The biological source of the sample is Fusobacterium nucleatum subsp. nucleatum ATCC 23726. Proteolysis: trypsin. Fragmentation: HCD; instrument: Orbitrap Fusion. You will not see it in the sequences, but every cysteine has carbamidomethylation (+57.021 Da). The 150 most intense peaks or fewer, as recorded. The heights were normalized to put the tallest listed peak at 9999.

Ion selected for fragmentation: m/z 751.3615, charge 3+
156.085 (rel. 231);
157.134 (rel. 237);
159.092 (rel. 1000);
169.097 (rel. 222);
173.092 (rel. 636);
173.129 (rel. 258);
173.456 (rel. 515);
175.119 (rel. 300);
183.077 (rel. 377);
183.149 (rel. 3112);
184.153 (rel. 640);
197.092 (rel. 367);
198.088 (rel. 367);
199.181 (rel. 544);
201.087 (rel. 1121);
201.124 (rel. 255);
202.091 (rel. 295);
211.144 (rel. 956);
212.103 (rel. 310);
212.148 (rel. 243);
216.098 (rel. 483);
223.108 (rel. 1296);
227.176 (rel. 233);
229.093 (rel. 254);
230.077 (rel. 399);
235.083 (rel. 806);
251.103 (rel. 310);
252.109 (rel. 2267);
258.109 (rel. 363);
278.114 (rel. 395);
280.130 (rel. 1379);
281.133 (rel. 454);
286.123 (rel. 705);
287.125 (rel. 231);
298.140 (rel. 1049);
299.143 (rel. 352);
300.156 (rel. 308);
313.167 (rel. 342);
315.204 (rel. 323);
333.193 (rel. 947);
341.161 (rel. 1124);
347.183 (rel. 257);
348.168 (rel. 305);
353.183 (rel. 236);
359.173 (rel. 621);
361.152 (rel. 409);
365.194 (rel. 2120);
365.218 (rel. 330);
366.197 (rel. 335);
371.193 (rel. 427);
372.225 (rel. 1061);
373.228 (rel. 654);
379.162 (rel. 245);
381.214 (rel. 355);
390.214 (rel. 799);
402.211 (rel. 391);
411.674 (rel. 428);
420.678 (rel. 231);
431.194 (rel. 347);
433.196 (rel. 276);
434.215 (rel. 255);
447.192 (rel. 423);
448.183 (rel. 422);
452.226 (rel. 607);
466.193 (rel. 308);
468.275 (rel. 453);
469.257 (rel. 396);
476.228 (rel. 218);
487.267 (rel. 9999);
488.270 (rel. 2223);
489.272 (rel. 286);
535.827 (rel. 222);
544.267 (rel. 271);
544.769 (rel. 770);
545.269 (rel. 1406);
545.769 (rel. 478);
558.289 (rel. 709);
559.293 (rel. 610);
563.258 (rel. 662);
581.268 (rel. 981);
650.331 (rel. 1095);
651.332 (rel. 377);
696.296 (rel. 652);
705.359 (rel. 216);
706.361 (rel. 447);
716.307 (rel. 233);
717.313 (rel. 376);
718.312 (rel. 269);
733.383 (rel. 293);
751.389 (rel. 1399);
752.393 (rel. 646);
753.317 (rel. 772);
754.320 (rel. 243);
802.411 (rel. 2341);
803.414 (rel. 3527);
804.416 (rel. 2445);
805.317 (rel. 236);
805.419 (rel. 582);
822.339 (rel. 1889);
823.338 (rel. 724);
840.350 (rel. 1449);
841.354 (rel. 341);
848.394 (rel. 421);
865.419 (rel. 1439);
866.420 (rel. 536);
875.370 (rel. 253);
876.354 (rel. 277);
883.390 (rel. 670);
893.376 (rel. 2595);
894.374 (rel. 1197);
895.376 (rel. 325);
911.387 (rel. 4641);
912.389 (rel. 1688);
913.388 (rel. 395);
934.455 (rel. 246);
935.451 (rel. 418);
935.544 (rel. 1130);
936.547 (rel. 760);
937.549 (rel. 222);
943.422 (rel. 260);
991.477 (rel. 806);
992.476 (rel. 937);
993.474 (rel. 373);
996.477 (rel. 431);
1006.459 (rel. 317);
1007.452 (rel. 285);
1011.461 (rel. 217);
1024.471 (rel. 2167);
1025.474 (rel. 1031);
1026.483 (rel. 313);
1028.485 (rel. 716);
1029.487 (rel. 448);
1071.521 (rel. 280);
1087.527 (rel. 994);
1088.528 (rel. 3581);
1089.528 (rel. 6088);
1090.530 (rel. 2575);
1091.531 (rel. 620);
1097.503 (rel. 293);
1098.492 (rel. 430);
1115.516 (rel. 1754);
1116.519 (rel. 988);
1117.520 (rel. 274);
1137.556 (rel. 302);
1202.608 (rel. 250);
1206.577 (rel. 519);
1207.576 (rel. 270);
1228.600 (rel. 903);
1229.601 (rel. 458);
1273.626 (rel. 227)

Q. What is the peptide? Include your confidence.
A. NHLSEN(deam)GSAILSYNTYPGWK
Match confidence: almost certain, 99%

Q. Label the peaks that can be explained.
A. 487.267: y4 | 911.387: b9 | 893.376: b9-H2O | 252.109: b2 | 488.270: y4 M+1 | 1024.471: b10 | 365.194: b3 | 822.339: b8-H2O | 1115.516: y9 | 912.389: b9 M+1 | 840.350: b8 | 865.419: y7 | 223.108: internal SY-CO | 894.374: b9-H2O M+1 | 341.161: internal PGW | 650.331: y5 | 1025.474: b10 M+1 | 159.092: Imm-W | 1116.519: y9 M+1 | 581.268: b5 | 333.193: y2 | 992.476: y18-NH3(2+) | 1228.600: y10 | 235.083: b2-NH3 | 390.214: y3 | 753.317: b7 | 823.338: b8-H2O M+1 | 1028.485: y8 | 883.390: a9 | 563.258: b5-H2O | 696.296: b6 | 452.226: b4 | 199.181: internal IL-CO | 866.420: y7 M+1 | 1206.577: b12-H2O | 216.098: internal NT | 1229.601: y10 M+1 | 1029.487: y8 M+1 | 996.477: a10 | 1098.492: y9-NH3 | 411.674: b8-H2O(2+) | 447.192: b9-H2O(2+) | 848.394: y7-NH3 | 361.152: internal YNT-H2O | 469.257: y4-H2O | 278.114: internal YN | 913.388: b9 M+2 | 651.332: y5 M+1 | 198.088: internal NT-H2O | 841.354: b8 M+1 | 366.197: b3 M+1 | 895.376: b9-H2O M+2 | 1006.459: b10-H2O | 1026.483: b10 M+2 | 251.103: internal SY | 466.193: internal SYNT | 348.168: b3-NH3 | 1137.556: b11 | 1097.503: y9-H2O | 489.272: y4 M+2 | 1117.520: y9 M+2 | 1207.576: b12-H2O M+1 | 173.129: internal LS-CO | 347.183: b3-H2O | 434.215: b4-H2O | 201.124: internal LS | 379.162: internal YNT | 754.320: b7 M+1 | 227.176: internal IL | 420.678: b8(2+) | 1011.461: y8-NH3

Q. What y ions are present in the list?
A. y2, y3, y4, y5, y7, y8, y9 and y10.

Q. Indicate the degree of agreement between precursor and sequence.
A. The theoretical m/z is 751.3588, which gives an error of +3.6 ppm.